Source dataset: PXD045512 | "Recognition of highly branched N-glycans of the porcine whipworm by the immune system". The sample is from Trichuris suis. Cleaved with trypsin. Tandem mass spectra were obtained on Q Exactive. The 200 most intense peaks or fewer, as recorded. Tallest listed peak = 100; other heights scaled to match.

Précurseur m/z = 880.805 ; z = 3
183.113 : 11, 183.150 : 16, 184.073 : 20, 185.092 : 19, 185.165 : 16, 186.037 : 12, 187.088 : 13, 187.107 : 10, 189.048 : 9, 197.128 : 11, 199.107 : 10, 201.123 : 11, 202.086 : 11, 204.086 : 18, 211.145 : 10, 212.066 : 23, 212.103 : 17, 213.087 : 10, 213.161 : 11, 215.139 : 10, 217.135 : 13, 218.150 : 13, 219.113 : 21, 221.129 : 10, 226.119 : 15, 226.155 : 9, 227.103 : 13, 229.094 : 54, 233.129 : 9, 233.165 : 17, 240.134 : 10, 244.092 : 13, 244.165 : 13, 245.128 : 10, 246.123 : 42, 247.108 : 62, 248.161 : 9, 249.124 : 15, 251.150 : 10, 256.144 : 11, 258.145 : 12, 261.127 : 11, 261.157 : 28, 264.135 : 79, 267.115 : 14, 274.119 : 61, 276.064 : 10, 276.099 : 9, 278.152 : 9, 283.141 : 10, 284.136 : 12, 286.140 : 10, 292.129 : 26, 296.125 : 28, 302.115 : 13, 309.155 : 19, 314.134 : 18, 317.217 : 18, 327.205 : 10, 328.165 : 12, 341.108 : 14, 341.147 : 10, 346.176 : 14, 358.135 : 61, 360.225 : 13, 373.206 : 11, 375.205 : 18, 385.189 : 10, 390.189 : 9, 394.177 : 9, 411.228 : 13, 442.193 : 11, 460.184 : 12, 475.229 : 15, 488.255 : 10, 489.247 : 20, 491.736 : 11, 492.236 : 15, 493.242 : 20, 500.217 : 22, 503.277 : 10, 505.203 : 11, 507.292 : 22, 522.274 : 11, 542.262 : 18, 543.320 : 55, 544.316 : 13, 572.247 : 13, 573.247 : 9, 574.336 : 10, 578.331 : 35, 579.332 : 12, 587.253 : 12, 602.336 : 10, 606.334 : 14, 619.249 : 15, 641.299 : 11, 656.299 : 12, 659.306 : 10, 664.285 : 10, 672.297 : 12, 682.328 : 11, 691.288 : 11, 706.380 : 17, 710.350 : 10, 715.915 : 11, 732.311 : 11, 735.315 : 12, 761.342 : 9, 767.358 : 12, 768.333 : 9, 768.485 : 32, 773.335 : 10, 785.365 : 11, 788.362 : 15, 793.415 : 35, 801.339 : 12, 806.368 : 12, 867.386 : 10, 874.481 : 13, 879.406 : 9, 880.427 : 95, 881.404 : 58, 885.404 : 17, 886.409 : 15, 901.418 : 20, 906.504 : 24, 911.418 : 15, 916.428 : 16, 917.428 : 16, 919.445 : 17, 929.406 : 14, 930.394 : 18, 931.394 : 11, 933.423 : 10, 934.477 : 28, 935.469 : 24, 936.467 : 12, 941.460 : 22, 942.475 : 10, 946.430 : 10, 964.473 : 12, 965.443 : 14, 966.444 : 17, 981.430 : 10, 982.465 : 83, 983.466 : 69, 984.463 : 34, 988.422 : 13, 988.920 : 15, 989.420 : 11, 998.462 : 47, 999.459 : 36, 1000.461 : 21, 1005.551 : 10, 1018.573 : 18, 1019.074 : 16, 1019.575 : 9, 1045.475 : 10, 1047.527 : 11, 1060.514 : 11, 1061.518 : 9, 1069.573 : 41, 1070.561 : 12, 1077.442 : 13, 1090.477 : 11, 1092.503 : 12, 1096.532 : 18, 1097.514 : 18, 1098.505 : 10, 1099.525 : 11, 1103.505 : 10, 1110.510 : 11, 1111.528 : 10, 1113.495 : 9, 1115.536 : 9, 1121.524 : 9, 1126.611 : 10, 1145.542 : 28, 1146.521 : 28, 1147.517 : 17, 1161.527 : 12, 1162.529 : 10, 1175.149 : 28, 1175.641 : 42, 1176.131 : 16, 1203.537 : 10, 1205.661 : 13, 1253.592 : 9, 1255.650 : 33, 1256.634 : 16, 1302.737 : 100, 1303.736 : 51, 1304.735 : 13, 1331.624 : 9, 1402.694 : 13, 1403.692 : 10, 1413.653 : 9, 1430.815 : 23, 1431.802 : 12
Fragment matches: a2 = 264.135, b2-H2O = 274.119, b2 = 292.129, PSE-H2O internal = 296.125, PSE internal = 314.134, y3 = 317.217, PFT-H2O internal = 328.165, PFT internal = 346.176, y9^2 = 503.277, y5 = 543.320, b5-H2O = 587.253, PFTFL internal = 606.334, PSEPFT internal = 659.306, y6 = 706.380, y13^2 = 715.915, y7 = 793.415, y8 = 906.504, y9 = 1005.551, y18^2 = 1018.573, y18^2 M+1 = 1019.074, y18^2 M+2 = 1019.575, b9 = 1097.514, y20^2 = 1126.611, y21^2 = 1175.149, y21^2 M+1 = 1175.641, y11 = 1205.661, y12 = 1302.737, y12 M+1 = 1303.736, y12 M+2 = 1304.735, y13 = 1430.815
Putative IDs:
1. QYPSEPFTFLKPSLVLSYPEGIK: confident, 98%
Elemental formula: C127H190N26O35
Explained intensity: 22%
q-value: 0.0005
Taxon: Trichuris suis
Order taken from the database: Q1-Y2, S4-E5, P6-F9, S13-L14, P19-E20, G21-K23